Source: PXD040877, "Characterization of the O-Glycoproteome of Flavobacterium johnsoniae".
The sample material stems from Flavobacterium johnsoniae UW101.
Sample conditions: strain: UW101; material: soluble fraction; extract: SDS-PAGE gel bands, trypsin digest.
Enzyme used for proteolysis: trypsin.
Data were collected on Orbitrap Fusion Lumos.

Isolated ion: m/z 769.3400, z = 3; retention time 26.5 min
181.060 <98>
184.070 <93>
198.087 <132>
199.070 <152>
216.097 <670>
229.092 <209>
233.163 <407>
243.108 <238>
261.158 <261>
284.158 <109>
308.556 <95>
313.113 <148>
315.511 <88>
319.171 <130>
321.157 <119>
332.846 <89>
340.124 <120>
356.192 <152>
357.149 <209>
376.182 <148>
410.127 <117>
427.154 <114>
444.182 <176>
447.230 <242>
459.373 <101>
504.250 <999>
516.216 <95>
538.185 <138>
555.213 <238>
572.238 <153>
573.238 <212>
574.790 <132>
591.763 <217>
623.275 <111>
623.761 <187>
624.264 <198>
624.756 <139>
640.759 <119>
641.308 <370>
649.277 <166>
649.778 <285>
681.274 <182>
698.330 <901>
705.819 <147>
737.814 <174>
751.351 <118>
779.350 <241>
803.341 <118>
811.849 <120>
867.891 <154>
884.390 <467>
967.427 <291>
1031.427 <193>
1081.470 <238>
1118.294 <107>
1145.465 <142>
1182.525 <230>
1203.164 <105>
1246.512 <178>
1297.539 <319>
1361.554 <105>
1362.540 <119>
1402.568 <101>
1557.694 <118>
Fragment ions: y6 at 504.250, y8 at 698.330, b2 at 216.097, y10 at 884.390, internal-LF-CO at 233.163, y7 at 641.308, y14-CH4SO at 1297.539, y11-CH4SO at 967.427, internal-LF at 261.158, y5 at 447.230, internal-NQ at 243.108, y12-CH4SO at 1081.470, b5-NH3 at 555.213, y13-CH4SO at 1182.525, y13-CH4SO++ at 591.763, y12++ at 573.238, internal-NNQ at 357.149, internal-NN at 229.092, y13++ iso1 at 624.264, y11 at 1031.427, y13++ at 623.761, y14++ at 681.274, y13 at 1246.512, b4 at 444.182, y15++ at 737.814, y14-CH4SO++ at 649.277, y17++ at 867.891, b5 at 572.238, b2-NH3 at 199.070, internal-NQL at 356.192, y9-H2O++ at 376.182, b3-NH3 at 313.113, y15-CH4SO++ at 705.819, y12 at 1145.465, b2-H2O at 198.087, y3 at 319.171, y7++ at 321.157, y16-CH4SO at 1557.694, y9-H2O at 751.351, b4-NH3 at 427.154, y14 at 1361.554, y11++ at 516.216
Proposed peptide: TNNNQLFLDTNM[Oxidation]DAGHGGASGR
Confidence: 0.99
Formula: C92H144N32O36S
Calculated monoisotopic mass: 2305.0142 Da
Precursor mass error: -6.9 ppm
Explained intensity: 79%
Protein match: Proline-specific endopeptidase (Fjoh_2556, A5FGU1)
Protein positions: 643-664
Taxon: Flavobacterium johnsoniae
Precursor neutral mass: 2304.998 Da
Stretches of unproven order: T1-N2, L6-F7, D13-A14, G18-A19, S20-R22